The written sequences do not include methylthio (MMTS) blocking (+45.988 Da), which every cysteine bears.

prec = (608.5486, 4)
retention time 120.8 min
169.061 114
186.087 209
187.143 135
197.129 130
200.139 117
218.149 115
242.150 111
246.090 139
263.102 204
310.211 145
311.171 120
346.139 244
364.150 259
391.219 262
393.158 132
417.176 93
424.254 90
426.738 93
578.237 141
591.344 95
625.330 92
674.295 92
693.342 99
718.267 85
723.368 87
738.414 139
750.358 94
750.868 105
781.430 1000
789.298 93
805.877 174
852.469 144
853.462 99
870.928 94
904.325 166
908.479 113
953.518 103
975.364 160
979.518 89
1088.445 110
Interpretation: GQMNFILQNYDQAGKDFDKAK
Probability correct: 0.90
Lower-ranked matches: none
PTMs: none; Theoretical neutral mass: 2430.1638 Da; Precursor error: +0.6 ppm; Bond coverage: 9 of 20; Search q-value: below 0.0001; Protein: Mitochondrial import receptor subunit TOM70 (TOM70, P07213); Protein positions: 404-424; Species: Saccharomyces cerevisiae; Measured neutral mass: 2430.165 Da; Order not fixed by the main ion series: G1-Q2, M3-F5, L7-Q8, Y10-Q12, G14-K15, D16-K19, A20-K21
Identified fragments: b_2-NH3 at 169.061, b_2 at 186.087, y_2-H2O at 200.139, y_2 at 218.149, internal MNF at 393.158, b_5 at 578.237, b_6-NH3 at 674.295, y_12²⁺ at 693.342, y_6 at 723.368, y_13²⁺ at 750.358, y_14-NH3²⁺ at 805.877, y_15²⁺ at 870.928, y_8 at 908.479, y_9 at 979.518

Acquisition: Taxonomy: Saccharomyces cerevisiae. The sample: material: whole cell lysate, affinity pulldown eluate; medium: YPD; time: mid-exponential phase. Protease: trypsin. Acquisition was done on Q Exactive.